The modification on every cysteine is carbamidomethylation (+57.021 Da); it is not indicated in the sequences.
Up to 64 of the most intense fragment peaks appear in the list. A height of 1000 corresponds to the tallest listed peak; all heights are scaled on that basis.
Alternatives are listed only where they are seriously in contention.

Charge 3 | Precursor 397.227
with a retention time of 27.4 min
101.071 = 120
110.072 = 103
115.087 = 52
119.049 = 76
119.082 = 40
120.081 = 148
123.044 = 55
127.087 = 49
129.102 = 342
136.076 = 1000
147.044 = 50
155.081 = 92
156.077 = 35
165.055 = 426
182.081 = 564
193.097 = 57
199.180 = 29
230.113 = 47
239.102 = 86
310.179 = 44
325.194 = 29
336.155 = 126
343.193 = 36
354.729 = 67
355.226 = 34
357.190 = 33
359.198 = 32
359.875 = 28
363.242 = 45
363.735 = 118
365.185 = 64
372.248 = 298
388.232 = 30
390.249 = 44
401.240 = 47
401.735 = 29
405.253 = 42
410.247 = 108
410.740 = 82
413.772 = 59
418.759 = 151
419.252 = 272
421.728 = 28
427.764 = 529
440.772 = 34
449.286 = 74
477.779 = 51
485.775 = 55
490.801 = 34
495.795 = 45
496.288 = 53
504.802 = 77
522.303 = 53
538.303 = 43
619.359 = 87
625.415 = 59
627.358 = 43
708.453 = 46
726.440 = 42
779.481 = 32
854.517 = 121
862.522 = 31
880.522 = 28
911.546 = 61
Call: KVRIQTQPGY, 99%
Elemental formula: C53H88N16O15
Theoretical neutral mass: 1188.6615 Da
Share of listed intensity explained: 53%
Bond coverage: 5 of 9
Precursor neutral mass: 1188.659 Da
Cleavage: one end was not made by the enzyme
Identified fragments: 136.076 immonium Y, 182.081 y1+, 427.764 b7++, 419.252 b7-NH3++, 418.759 b7-H2O++, 336.155 y3+, 854.517 b7+, 101.071 immonium Q, 363.735 b6++, 155.081 internal PG, 239.102 y2+, 504.802 b9++, 354.729 b6-H2O++, 625.415 b5+, 496.288 b9-NH3++, 127.087 internal PG-CO, 230.113 internal QT, 708.453 b6-H2O+, 495.795 b9-H2O++

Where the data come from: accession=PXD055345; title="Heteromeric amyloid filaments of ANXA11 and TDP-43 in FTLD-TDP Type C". Organism(s): Homo sapiens. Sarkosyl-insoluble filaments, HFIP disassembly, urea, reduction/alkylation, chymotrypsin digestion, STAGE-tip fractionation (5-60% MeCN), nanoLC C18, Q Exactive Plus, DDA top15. Sample details: material: prefrontal cortex, sarkosyl-insoluble filament extract; clinical group: FTLD-TDP type C; extract: sarkosyl-insoluble, chymotrypsin digest; fraction: 4. The proteins underwent chymotrypsin digestion. The fragmentation method was HCD, and the measurements were made on Q Exactive Plus.